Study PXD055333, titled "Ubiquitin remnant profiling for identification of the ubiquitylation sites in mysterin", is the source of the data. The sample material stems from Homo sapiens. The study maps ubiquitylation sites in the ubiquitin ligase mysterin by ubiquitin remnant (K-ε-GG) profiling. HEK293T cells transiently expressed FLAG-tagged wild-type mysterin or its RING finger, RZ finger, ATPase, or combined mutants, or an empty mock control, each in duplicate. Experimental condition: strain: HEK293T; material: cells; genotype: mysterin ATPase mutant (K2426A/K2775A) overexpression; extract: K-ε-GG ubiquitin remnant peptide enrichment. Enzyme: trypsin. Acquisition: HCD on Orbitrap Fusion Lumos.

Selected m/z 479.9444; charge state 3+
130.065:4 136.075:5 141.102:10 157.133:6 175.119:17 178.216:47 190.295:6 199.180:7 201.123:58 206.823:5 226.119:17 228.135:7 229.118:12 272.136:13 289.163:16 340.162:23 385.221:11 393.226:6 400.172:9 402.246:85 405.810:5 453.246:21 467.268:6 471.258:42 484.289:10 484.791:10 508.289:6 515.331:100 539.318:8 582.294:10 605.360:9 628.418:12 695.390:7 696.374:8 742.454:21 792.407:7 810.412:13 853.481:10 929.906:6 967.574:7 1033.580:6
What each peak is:
- 175.119: y1
- 201.123: a2
- 226.119: internal PQ
- 228.135: internal NL
- 229.118: b2
- 272.136: y2-NH3
- 289.163: y2
- 340.162: internal PQN
- 385.221: y3-NH3
- 402.246: y3
- 453.246: b3-H2O
- 471.258: b3
- 484.289: y8^2+
- 484.791: y8^2+ iso1
- 515.331: y4
- 605.360: y9^2+
- 628.418: y5
- 696.374: b5
- 742.454: y6
- 792.407: b6-H2O
- 810.412: b6
- 853.481: y7-NH3
- 967.574: y8
Proposed peptides:
#1 DLK(+114.04)PQNLLINR: 0.99
PTMs: a diglycine remnant of ubiquitin on K3
Formula: C62H108N20O19
Bond coverage: 8 of 10
From protein: Cyclin-dependent kinase 5 (CDK5, Q00535)
Taxon: Homo sapiens
Order not shown by the fragments: D1-L2, P4-Q5